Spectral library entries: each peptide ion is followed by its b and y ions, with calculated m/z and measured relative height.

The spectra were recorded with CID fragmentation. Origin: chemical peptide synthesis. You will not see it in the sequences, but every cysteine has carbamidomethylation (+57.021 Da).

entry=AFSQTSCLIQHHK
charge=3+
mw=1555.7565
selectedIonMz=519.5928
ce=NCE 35
mass/charge  intensity    assignment
--------------------------------------
142.589      1            y2^2+
219.113      2873         b2
388.232      63           y6^2+
421.231      103          y3
434.203      113          b4
468.248      195          y7^2+
511.764      35           y8^2+
535.251      135          b5
549.289      310          y4
562.287      1296         y9^2+
622.283      49           b6
637.303      90           b11^2+
669.833      9999         y11^2+
705.833      281          b12^2+
743.367      592          y12^2+
775.457      81           y6
782.314      13           b7
895.398      32           b8
935.488      12           y7
1008.482     12           b9
1022.520     15           y8
1123.568     9            y9
1136.541     6            b10

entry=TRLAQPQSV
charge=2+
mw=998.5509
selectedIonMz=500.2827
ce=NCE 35
mass/charge  intensity    assignment
--------------------------------------
205.118      595          y2
258.156      167          b2
333.177      66           y3
334.198      22           b6^2+
371.240      97           b3
398.227      583          b7^2+
430.230      7621         y4
441.743      6098         b8^2+
442.277      6098         b4
449.759      150          y8^2+
558.288      666          y5
570.336      9999         b5
629.325      88           y6
667.389      146          b6
742.409      372          y7
795.447      1802         b7
882.479      118          b8

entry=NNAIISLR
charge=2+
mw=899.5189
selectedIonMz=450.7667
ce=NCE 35
mass/charge  intensity    assignment
--------------------------------------
175.119      247          y1
229.093      3283         b2
244.663      3            y4^2+
288.203      325          y2
300.130      5288         b3
301.205      892          y5^2+
336.724      37           y6^2+
375.235      3025         y3
393.745      346          y7^2+
413.214      4897         b4
488.319      9999         y4
526.298      1251         b5
601.403      6635         y5
613.330      233          b6
672.440      4941         y6
726.414      111          b7
786.483      45           y7

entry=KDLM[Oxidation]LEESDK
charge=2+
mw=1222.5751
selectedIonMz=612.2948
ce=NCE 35
mass/charge  intensity    assignment
--------------------------------------
244.129      900          b2
262.140      666          y2
309.170      63           b5^2+
349.172      3361         y3
357.213      809          b3
434.192      69           y7^2+
438.213      87           b7^2+
478.214      3061         y4
481.729      13           b8^2+
490.734      292          y8^2+
504.249      571          b4
539.242      300          b9^2+
548.247      72           y9^2+
607.257      352          y5
617.333      307          b5
720.341      3195         y6
746.375      2546         b6
867.376      2018         y7
875.418      2756         b7
962.450      1011         b8
980.461      4084         y8
1077.477     4118         b9
1095.487     9999         y9

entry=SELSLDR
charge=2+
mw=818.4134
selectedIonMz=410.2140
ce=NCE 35
mass/charge  intensity    assignment
--------------------------------------
175.119      132          y1
217.082      5473         b2
245.635      5            y4^2+
290.146      438          y2
302.177      537          y5^2+
330.166      1878         b3
366.698      56           y6^2+
403.230      961          y3
417.198      134          b4
490.262      4621         y4
530.282      123          b5
603.346      9999         y5
645.309      108          b6
732.389      24           y6

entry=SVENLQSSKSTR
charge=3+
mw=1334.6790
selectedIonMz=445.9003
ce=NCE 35
mass/charge  intensity    assignment
--------------------------------------
175.119      27           y1
187.108      635          b2
246.150      13           y4^2+
276.167      21           y2
289.666      11           y5^2+
316.150      68           b3
333.182      208          y6^2+
363.199      63           y3
397.212      283          y7^2+
430.193      60           b4
453.754      165          y8^2+
487.251      12           b9^2+
491.294      14           y4
510.775      554          y9^2+
530.767      37           b10^2+
543.277      100          b5
575.297      9999         y10^2+
578.326      14           y5
581.291      38           b11^2+
624.831      61           y11^2+
665.358      18           y6
671.336      25           b6
758.368      4            b7
793.416      4            y7
845.400      2            b8
906.500      1            y8
1149.586     1            y10

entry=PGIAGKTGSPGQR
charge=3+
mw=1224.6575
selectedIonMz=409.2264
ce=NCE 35
mass/charge  intensity    assignment
--------------------------------------
152.092      2            y2^2+
155.081      1625         b2
175.119      122          y1
229.130      1479         y4^2+
262.663      192          b6^2+
268.166      1081         b3
272.646      225          y5^2+
301.156      22           y6^2+
303.178      139          y2
313.187      334          b7^2+
339.203      980          b4
341.698      178          b8^2+
351.680      312          y7^2+
360.199      588          y3
385.214      319          b9^2+
396.224      361          b5
415.728      163          y8^2+
433.740      39           b10^2+
444.238      2210         y9^2+
457.252      2922         y4
462.251      121          b11^2+
479.757      4226         y10^2+
524.319      1610         b6
526.280      161          b12^2+
536.299      4587         y11^2+
544.284      475          y5
564.810      9999         y12^2+
601.305      1315         y6
625.367      20           b7
682.388      55           b8
702.353      1108         y7
769.420      330          b9
830.448      15           y8
887.469      31           y9
958.506      9            y10

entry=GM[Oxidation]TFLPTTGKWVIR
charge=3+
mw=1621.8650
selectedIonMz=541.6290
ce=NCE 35
mass/charge  intensity    assignment
--------------------------------------
175.119      58           y1
194.139      1            y3^2+
205.064      1666         b2
287.179      89           y4^2+
288.203      973          y2
306.112      630          b3
351.227      63           y5^2+
379.737      68           y6^2+
387.271      144          y3
430.261      73           y7^2+
453.180      289          b4
480.785      141          y8^2+
525.768      117          b10^2+
566.264      184          b5
573.351      574          y4
585.853      2893         y10^2+
618.808      27           b11^2+
659.388      8227         y11^2+
663.317      106          b6
668.342      23           b12^2+
701.446      8315         y5
709.911      9999         y12^2+
724.884      63           b13^2+
758.467      71           y6
783.429      40           y13^2+
859.515      9            y7
865.412      38           b8
922.434      7            b9
960.562      9            y8
1050.529     4            b10
1057.615     33           y9
1236.608     1            b11
1317.768     2            y11

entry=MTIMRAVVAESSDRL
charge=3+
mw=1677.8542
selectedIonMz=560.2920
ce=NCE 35
mass/charge  intensity    assignment
--------------------------------------
202.119      52           y3^2+
233.095      734          b2
288.203      660          y2
289.151      178          y5^2+
317.164      113          b5^2+
346.180      204          b3
352.683      351          b6^2+
353.672      436          y6^2+
389.190      1639         y7^2+
402.217      2717         b7^2+
403.230      1564         y3
438.725      1278         y8^2+
451.751      2313         b8^2+
477.220      674          b4
487.270      3896         b9^2+
488.259      1214         y9^2+
490.262      3381         y4
551.791      2646         b10^2+
577.294      5786         y5
595.307      2842         b11^2+
601.828      319          y11^2+
633.321      618          b5
638.823      771          b12^2+
667.348      1792         y12^2+
704.358      2191         b6
706.337      4055         y6
723.890      5258         y13^2+
774.387      9999         b14^2+
774.414      9999         y14^2+
777.374      3447         y7
803.427      2805         b7
876.442      2001         y8
902.495      1776         b8
973.532      622          b9
975.511      258          y9
1046.548     21           y10
1102.575     35           b10
1202.649     16           y11

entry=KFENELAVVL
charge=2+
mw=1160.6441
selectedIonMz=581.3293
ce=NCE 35
mass/charge  intensity    assignment
--------------------------------------
231.170      1409         y2
276.171      8            b2
330.239      142          y3
381.195      32           b6^2+
401.276      122          y4
405.213      92           b3
416.714      150          b7^2+
466.248      2727         b8^2+
514.360      126          y5
515.782      9999         b9^2+
519.256      71           b4
643.403      30           y6
648.299      116          b5
757.445      40           y7
761.383      245          b6
832.420      625          b7
886.488      41           y8
931.488      4743         b8
1030.557     631          b9
1033.556     26           y9

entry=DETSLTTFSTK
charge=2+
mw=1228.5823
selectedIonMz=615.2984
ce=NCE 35
mass/charge  intensity    assignment
--------------------------------------
245.077      3401         b2
248.160      438          y2
292.158      29           y5^2+
335.193      1908         y3
346.124      1979         b3
399.224      112          y7^2+
433.157      645          b4
482.261      2331         y4
493.264      1865         y9^2+
546.241      2302         b5
557.785      138          y10^2+
583.309      4304         y5
647.288      1243         b6
684.356      9999         y6
748.336      529          b7
797.440      3828         y7
884.472      5034         y8
895.404      877          b8
982.436      460          b9
985.520      6889         y9
1083.484     242          b10
1114.563     2            y10

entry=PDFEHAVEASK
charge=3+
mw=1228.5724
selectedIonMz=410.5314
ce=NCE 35
mass/charge  intensity    assignment
--------------------------------------
147.113      338          y1
153.095      2            y3^2+
213.087      898          b2
234.145      264          y2
267.150      107          y5^2+
302.669      209          y6^2+
305.182      1157         y3
313.632      6694         b5^2+
349.151      3520         b6^2+
360.155      169          b3
371.198      1437         y7^2+
398.685      1953         b7^2+
434.225      1727         y4
435.719      519          y8^2+
463.206      1614         b8^2+
489.198      1291         b4
498.725      1710         b9^2+
509.254      5400         y9^2+
533.293      3623         y5
542.241      601          b10^2+
566.767      9999         y10^2+
604.330      3154         y6
626.257      953          b5
697.294      500          b6
741.389      313          y7
796.362      265          b7
870.432      93           y8
925.405      136          b8
996.442      134          b9